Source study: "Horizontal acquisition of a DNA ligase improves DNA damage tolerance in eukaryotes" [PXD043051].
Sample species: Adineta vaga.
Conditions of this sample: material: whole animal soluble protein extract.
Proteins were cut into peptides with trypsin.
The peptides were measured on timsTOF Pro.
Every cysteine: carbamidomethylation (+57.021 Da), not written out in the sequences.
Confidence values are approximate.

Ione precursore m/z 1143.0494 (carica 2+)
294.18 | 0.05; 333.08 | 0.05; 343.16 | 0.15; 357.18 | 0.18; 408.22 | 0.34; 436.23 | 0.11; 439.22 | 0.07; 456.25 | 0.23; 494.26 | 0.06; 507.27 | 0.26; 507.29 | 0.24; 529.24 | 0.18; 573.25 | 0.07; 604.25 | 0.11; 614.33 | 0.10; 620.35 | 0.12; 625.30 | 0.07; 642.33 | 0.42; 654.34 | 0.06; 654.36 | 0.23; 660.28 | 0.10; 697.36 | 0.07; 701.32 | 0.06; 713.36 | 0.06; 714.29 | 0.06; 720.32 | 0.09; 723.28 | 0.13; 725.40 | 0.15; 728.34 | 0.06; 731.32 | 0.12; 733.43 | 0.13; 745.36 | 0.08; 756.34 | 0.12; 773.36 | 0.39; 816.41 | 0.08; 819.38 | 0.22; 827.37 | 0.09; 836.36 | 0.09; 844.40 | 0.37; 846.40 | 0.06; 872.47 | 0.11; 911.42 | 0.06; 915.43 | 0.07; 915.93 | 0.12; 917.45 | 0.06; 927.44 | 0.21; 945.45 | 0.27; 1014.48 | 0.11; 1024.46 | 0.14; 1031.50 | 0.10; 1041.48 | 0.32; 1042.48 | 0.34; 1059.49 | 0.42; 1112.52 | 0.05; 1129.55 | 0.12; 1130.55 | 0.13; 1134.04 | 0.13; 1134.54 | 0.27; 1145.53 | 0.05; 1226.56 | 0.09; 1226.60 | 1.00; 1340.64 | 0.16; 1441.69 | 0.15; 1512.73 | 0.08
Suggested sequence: INEVWMATNPPCFAFVNFK (99%)
Mods: only the fixed ones
Chemical formula: C107H153N25O27S2
Matched intensity: 75%
Cleavages seen: 14 of 18
Measured neutral mass: 2284.084 Da
Assignments: y2 = 294.18, y3 = 408.22, y4 = 507.29, y5 = 654.36, y6 = 725.40, y7 = 872.47, y9 = 1129.55, y10 = 1226.60, y11 = 1340.64, y12 = 1441.69, y13 = 1512.73, y15^2 = 915.43, b3 = 357.18, b4 = 456.25, b5 = 642.33, b6 = 773.36, b7 = 844.40, b8 = 945.45, b9 = 1059.49, y9-NH3 = 1112.52, b4-NH3 = 439.22, b5-NH3 = 625.30, b6-NH3 = 756.34, b7-NH3 = 827.37, b8-H2O = 927.44, b9-H2O = 1041.48, b9-NH3 = 1042.48, a5 = 614.33, a7 = 816.41, a9 = 1031.50, parent-H2O^2 = 1134.04, parent-NH3^2 = 1134.54, NEV internal = 343.16, NEVW internal = 529.24, PPCFA internal = 573.25, PPCFAF internal = 720.32, y15^2 iso1 = 915.93, y9 iso1 = 1130.55
Likely co-fragmented peptide: DGCLNYIEENDEVLIAGFGR (2+, m/z 1142.53): b3 = 333.08, y4 = 436.23, y5 = 507.27, y6 = 620.35, b6 = 723.28, y7 = 733.43, b7 = 836.36